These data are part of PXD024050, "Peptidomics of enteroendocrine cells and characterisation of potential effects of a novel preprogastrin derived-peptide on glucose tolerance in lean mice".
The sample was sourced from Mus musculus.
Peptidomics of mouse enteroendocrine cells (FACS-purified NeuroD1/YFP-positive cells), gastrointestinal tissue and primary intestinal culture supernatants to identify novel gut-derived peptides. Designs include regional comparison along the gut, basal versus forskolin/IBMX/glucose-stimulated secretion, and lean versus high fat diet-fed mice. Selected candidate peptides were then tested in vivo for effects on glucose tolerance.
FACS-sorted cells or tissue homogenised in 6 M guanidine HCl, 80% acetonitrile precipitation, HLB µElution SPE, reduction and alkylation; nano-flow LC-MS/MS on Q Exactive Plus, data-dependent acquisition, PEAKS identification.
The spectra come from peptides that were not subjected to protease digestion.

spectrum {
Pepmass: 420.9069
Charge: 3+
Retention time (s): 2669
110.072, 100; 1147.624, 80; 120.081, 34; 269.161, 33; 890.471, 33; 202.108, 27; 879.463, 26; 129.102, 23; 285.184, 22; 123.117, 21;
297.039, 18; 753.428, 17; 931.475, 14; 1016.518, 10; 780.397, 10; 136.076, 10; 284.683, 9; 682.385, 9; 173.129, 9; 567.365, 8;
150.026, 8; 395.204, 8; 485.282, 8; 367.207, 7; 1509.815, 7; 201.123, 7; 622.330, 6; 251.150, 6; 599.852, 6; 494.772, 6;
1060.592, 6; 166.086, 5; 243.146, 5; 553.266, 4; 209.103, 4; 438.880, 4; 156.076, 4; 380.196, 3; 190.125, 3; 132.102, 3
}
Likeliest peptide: ISGLHASINVHL (99%)
Elemental formula: C56H93N17O16; Theoretical neutral mass: 1259.6986 Da; Mass error: +0.2 ppm; Explained intensity: 50%; Bond coverage: 7 of 11; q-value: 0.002; Residues whose order the peaks leave open: G3-L4, S7-V10
Explained peaks:
m/z 110.072: H immonium
m/z 132.102: y1+
m/z 173.129: a2+
m/z 201.123: b2+
m/z 209.103: internal HA
m/z 251.150: y2-H2O+
m/z 269.161: y2+
m/z 395.204: internal SGLH
m/z 682.385: y6+
m/z 753.428: y7+
m/z 890.471: y8+
m/z 1060.592: y10+
m/z 1147.624: y11+